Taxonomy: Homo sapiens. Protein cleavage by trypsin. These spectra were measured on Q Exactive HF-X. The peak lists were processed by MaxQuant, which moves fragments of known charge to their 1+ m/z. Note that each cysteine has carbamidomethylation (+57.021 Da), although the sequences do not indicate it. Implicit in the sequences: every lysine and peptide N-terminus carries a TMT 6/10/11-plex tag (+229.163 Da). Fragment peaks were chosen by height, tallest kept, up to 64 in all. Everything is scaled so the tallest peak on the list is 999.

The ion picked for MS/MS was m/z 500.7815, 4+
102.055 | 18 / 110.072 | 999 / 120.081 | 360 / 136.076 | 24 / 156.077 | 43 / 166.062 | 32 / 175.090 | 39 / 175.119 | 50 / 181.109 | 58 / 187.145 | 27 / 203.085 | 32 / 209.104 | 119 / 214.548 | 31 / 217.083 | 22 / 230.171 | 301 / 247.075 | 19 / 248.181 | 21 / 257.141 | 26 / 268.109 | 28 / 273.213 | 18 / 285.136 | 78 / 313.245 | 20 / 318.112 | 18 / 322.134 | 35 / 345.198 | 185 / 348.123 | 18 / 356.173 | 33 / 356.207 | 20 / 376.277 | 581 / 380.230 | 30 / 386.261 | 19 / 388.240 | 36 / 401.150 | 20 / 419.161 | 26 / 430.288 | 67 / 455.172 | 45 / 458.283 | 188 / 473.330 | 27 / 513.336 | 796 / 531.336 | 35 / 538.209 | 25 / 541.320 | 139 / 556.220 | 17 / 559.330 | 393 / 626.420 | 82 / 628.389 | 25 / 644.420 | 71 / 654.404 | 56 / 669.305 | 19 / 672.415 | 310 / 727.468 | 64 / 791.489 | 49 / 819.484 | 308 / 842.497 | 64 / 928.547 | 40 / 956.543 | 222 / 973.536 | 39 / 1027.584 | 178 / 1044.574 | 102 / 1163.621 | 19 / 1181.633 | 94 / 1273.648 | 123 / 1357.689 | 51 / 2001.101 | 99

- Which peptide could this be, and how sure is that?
  DITLFHAMDTLHK
Posterior probability: 0.99

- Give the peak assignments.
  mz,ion
110.072,imm H
120.081,imm F
175.090,AM-CO internal
181.109,HA-CO internal
203.085,AM internal
209.104,HA internal
217.083,DT internal
230.171,intact tag
247.075,MD internal
257.141,FH-CO internal
285.136,FH internal
318.112,AMD internal
345.198,b1
348.123,MDT internal
356.173,FHA internal
376.277,y1
419.161,AMDT internal
430.288,a2
455.172,HAMD internal
458.283,b2
513.336,y2
531.336,a3
541.320,b3-H2O
559.330,b3
626.420,y3
644.420,a4
654.404,b4-H2O
672.415,b4
727.468,y4
791.489,a5
819.484,b5
842.497,y5
928.547,a6
956.543,b6
973.536,y6
1027.584,b7
1044.574,y7
1163.621,y8-H2O
1181.633,y8
1273.648,b9